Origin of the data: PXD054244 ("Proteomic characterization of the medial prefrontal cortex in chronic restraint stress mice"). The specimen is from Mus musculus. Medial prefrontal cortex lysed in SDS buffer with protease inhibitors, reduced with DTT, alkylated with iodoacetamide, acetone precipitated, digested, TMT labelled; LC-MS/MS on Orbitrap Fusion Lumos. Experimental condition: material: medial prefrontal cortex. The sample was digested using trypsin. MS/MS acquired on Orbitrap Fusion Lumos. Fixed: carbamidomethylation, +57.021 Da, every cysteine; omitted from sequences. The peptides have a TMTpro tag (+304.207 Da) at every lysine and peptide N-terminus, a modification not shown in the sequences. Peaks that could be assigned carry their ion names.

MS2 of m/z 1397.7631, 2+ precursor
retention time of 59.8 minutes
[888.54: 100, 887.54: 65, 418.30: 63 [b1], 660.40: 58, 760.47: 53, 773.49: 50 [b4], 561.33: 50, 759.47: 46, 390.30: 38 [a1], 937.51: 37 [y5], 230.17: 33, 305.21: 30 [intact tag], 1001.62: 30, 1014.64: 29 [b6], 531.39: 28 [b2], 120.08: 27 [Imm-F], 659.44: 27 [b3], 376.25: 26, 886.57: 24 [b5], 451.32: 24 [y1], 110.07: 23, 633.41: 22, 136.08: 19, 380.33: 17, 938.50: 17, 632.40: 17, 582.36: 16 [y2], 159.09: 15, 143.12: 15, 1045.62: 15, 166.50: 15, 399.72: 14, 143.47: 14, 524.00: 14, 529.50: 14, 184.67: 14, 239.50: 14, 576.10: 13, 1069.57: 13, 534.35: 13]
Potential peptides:
* ILQNIQVFDFTFSPEEMK (0.99)
Modifications: only the fixed ones
Elemental formula: C117[13C]14H202N24[15N]4O36S
Calculated monoisotopic mass: 2793.4908 Da
Mass error: +7.4 ppm
Bond coverage: 9 of 17
From protein: Aldo-keto reductase family 1 member A1 (Akr1a1, Q9JII6)
Residues whose order the peaks leave open: V7-S13, P14-E16